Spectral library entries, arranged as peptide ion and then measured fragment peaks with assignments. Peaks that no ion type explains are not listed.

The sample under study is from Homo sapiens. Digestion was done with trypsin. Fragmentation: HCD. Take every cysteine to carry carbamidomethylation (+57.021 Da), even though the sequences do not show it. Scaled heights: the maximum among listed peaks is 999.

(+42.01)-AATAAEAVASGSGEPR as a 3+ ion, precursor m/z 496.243
102.055 144 immonium E
114.055 241 b1+
115.087 119 int(AA-CO)
143.082 213 int(AA)
143.118 127 int(AV-CO)
145.061 140 int(SG)
145.097 240 int(AT-CO)
155.082 202 int(AT-H2O)
159.077 158 int(AS)
171.113 116 int(AV)
173.092 383 int(AT)
175.119 436 y1+
185.092 449 b2+
201.087 587 int(AE)
242.150 271 int(AVA)
255.145 223 y2-NH3+
268.129 500 b3-H2O+
272.125 435 int(AAE)
272.171 902 y2+
286.140 315 b3+
336.159 177 y7-H2O++
339.166 543 b4-H2O+
343.161 229 int(AAEA)
357.177 244 b4+
428.214 273 b5+
458.235 359 y4+
539.247 281 b6-H2O+
545.268 420 y5+
557.256 246 b6+
602.289 850 y6+
610.283 320 b7-H2O+
628.291 131 b7+
671.312 133 y7-H2O+
689.321 999 y7+
742.348 244 y8-H2O+
760.359 993 y8+
859.423 298 y9+
930.465 167 y10+
Probability: 99%